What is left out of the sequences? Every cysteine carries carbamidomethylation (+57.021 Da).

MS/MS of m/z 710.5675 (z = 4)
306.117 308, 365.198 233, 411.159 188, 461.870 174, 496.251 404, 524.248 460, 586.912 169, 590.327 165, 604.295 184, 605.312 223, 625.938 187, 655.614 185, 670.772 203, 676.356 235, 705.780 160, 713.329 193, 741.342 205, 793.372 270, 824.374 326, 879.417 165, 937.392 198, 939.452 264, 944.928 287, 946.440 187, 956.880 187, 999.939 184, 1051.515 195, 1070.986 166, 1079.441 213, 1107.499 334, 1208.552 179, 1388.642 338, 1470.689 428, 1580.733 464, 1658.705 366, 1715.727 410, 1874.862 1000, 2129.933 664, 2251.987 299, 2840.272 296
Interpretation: HGESLWNQENRFCGWFDAELSEK (0.90)
Mods: only the fixed ones; Chemical formula: C125H175N35O40S; Theoretical neutral mass: 2838.2456 Da; Precursor error: -1.7 ppm; Intensity explained: 38%; Species: Mus musculus; Neutral mass: 2838.241 Da
Ions assigned:
306.117 308 "b3-H2O+", 365.198 233 "?", 411.159 188 "b4+", 461.870 174 "?", 496.251 404 "a5+", 524.248 460 "b5+", 586.912 169 "?", 590.327 165 "?", 604.295 184 "?", 605.312 223 "y5+", 625.938 187 "?", 655.614 185 "?", 670.772 203 "?", 676.356 235 "y6+", 705.780 160 "?", 713.329 193 "?", 741.342 205 "b12-NH3++", 793.372 270 "?", 824.374 326 "b7+", 879.417 165 "?", 937.392 198 "?", 939.452 264 "?", 944.928 287 "?", 946.440 187 "?", 956.880 187 "?", 999.939 184 "y16-NH3++", 1051.515 195 "?", 1070.986 166 "?", 1079.441 213 "?", 1107.499 334 "y9-NH3+", 1208.552 179 "?", 1388.642 338 "?", 1470.689 428 "?", 1580.733 464 "?", 1658.705 366 "b13+", 1715.727 410 "b14+", 1874.862 1000 "?", 2129.933 664 "y17+", 2251.987 299 "?", 2840.272 296 "?"

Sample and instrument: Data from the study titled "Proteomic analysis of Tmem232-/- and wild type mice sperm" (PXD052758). The origin of the sample is Mus musculus. The sample: material: sperm from caudal epididymis; time: 8 weeks old; multiplexed genotypes: Tmem232 knockout and wild type. Peptides were generated by digestion with trypsin. Analysis was carried out on timsTOF Pro. Note that fragments of known charge are reported as if singly charged.